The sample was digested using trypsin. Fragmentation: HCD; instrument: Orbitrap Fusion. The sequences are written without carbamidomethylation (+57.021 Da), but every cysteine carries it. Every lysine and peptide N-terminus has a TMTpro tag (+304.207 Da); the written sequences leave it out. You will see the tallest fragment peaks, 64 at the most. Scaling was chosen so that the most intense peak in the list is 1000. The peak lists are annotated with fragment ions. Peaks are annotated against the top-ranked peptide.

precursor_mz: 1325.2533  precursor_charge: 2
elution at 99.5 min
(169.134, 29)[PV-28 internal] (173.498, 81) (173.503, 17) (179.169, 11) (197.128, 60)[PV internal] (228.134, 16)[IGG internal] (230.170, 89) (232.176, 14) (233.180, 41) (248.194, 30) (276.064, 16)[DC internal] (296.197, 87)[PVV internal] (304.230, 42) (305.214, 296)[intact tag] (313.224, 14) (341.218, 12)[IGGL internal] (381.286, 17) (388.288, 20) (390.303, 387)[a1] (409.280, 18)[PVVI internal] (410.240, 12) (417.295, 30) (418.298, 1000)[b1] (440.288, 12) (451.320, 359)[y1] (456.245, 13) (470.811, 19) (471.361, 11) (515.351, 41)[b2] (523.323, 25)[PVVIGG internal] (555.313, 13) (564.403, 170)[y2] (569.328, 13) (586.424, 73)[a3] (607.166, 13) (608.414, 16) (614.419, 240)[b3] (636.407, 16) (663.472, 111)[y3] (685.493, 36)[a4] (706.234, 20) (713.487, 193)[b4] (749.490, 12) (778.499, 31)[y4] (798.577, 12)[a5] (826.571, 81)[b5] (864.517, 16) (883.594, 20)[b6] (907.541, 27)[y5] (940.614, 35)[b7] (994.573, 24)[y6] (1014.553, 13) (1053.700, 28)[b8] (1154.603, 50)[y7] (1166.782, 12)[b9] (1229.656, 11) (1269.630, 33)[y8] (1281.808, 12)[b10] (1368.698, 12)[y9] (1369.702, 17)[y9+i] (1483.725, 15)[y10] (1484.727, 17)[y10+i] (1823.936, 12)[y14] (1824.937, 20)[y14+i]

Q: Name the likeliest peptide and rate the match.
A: LPVVIGGLLDVDCSEDVIK
Estimated probability: 99%

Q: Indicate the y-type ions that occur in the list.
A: y1, y2, y3, y4, y5, y6, y7, y8, y9, y10 and y14.

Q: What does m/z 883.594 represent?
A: What appears at m/z 883.594 is b6, namely the first 6 residues (LPVVIG), charge 1+.

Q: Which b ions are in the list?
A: b1, b2, b3, b4, b5, b6, b7, b8, b9 and b10.

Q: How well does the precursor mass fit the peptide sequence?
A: Expected m/z 1325.2551; deviation -1.3 ppm.